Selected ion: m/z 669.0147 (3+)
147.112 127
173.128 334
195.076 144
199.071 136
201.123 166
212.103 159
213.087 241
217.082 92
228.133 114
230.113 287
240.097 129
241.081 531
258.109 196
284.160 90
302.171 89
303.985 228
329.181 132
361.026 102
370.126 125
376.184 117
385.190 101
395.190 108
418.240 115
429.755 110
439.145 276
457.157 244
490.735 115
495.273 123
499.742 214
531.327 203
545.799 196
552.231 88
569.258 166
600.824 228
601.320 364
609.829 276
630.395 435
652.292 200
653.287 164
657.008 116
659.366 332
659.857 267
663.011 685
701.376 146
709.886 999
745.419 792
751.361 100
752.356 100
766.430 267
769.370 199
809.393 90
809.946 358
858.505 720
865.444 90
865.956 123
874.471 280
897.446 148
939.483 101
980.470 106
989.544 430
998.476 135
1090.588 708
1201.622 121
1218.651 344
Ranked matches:
1. QEESITVQTMIDVLRDK, probability 99%
Molecular formula: C84H145N23O31S; Mass error: +1.3 ppm; Intensity explained: 78%; From protein: Secernin-1 (SCRN1, P83939); Residues: 245-261
Marked peaks:
147.112 127 y1
173.128 334 internal SI-CO
195.076 144 unassigned
199.071 136 internal ES-H2O
201.123 166 internal SI
212.103 159 unassigned
213.087 241 unassigned
217.082 92 internal ES
228.133 114 internal VQ
230.113 287 a2
240.097 129 b2-H2O
241.081 531 b2-NH3
258.109 196 b2
284.160 90 internal SIT-H2O
302.171 89 internal SIT
303.985 228 unassigned
329.181 132 internal TVQ
361.026 102 unassigned
370.126 125 b3-NH3
376.184 117 unassigned
385.190 101 unassigned
395.190 108 unassigned
418.240 115 y3
429.755 110 y7²⁺
439.145 276 unassigned
457.157 244 b4-NH3
490.735 115 unassigned
495.273 123 y8²⁺
499.742 214 unassigned
531.327 203 y4
545.799 196 y9²⁺
552.231 88 unassigned
569.258 166 b5-H2O
600.824 228 y10-H2O²⁺
601.320 364 y10-NH3²⁺
609.829 276 y10²⁺
630.395 435 y5
652.292 200 unassigned
653.287 164 unassigned
657.008 116 unassigned
659.366 332 y11²⁺
659.857 267 unassigned
663.011 685 precursor-H2O³⁺
701.376 146 y12-NH3²⁺
709.886 999 y12²⁺
745.419 792 y6
751.361 100 unassigned
752.356 100 unassigned
766.430 267 y13²⁺
769.370 199 b7-H2O
809.393 90 unassigned
809.946 358 y14²⁺
858.505 720 y7
865.444 90 unassigned
865.956 123 y15-NH3²⁺
874.471 280 y15²⁺
897.446 148 unassigned
939.483 101 unassigned
980.470 106 unassigned
989.544 430 y8
998.476 135 b9-H2O
1090.588 708 y9
1201.622 121 y10-NH3
1218.651 344 y10

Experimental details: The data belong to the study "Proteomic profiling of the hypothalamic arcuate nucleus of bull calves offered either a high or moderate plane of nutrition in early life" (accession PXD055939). Species of origin: Bos taurus. Sample conditions: material: hypothalamic arcuate nucleus. Protease: trypsin. Peptides were fragmented with HCD and the spectra were recorded on Q Exactive HF.